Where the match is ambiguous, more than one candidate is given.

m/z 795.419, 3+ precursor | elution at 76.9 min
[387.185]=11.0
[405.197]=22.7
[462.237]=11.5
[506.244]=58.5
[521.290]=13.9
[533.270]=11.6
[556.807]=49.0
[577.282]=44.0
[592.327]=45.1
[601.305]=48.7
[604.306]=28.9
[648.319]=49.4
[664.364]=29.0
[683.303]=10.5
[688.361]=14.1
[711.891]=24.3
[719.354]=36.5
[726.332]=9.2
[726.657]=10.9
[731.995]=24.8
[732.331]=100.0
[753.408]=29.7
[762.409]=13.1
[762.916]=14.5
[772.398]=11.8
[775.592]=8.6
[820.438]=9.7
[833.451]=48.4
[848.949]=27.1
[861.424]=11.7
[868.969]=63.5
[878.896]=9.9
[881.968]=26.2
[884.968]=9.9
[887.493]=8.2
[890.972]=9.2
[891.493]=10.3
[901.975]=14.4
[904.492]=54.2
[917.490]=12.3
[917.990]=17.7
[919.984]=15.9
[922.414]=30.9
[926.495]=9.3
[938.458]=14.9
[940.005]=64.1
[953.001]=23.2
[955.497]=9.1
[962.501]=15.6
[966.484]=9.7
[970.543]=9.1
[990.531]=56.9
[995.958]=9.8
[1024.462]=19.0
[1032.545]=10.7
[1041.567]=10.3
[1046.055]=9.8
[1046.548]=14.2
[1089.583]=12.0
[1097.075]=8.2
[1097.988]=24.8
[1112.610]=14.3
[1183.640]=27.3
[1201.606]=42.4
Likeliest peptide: FGVSAAAPVAVAAAPAATAAAAATEEK (0.99)
Molecular formula: C105H170N28O35; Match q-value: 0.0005; Neutral mass: 2383.235 Da; Residues the ladder does not order: F1-A5, P8-V11, P15-T18, E25-K27
Fragment annotation:
- y4, 506.244
- y6, 648.319
- y13^2+, 601.305
- y19-18^2+, 833.451
- y5, 577.282
- y13, 1201.606
- y7, 719.354
- b7, 604.306
- b14, 1183.640
- y20-18^2+, 881.968
- y22-18^2+, 953.001
- y3, 405.197
- y21-17^2+, 917.990
- b13, 1112.610
- y21-18^2+, 917.490
- y9, 861.424
- b6, 533.270
- b5, 462.237
- y3-18, 387.185
- b12, 1041.567
- y21^2+, 926.495
- y20^2+, 890.972
- b11, 970.543

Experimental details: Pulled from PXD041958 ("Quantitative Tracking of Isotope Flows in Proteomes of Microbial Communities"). Conditions of this sample: organism: acid mine drainage microbial community; material: biofilm; time: time point 0; setting: laboratory bioreactor, 40 °C, aerobic. Peptides were generated by digestion with trypsin. The fragmentation method was CID, and the measurements were made on LTQ Orbitrap Velos.